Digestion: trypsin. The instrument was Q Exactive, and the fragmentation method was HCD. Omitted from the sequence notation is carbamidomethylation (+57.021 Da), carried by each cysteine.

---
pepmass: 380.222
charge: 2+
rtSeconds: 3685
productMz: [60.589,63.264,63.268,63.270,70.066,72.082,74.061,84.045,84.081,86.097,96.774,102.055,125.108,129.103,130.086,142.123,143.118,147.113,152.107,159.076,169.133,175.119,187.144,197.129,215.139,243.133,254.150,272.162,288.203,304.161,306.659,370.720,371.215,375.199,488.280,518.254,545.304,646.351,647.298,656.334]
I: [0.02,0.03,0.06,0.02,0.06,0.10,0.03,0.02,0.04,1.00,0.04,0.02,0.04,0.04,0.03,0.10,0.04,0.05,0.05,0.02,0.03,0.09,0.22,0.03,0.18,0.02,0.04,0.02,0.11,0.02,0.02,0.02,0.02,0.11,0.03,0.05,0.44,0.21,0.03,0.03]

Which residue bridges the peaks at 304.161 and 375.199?
Measured gap 71.038 versus residue mass 71.037: a match to alanine (A).

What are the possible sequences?
1) LTGLAER, 0.99

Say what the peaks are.
y1 at 175.119, y2 at 304.161, y3 at 375.199, y4 at 488.280, y5 at 545.304, y6 at 646.351, b2 at 215.139, b3 at 272.162, b2-H2O at 197.129, b3-H2O at 254.150, a2 at 187.144, precursor-H2O 2+ at 371.215, int TG at 159.076, imm(T) at 74.061, imm(E-H2O) at 84.045, imm(L/I) at 86.097, imm(E) at 102.055

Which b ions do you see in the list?
b2 and b3.

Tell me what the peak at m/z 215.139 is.
The peak at m/z 215.139 is b2: the first 2 residues (LT), charge 1+.

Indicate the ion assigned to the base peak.
At m/z 86.097 the ion is imm(L/I), which denotes the immonium ion of leucine or isoleucine.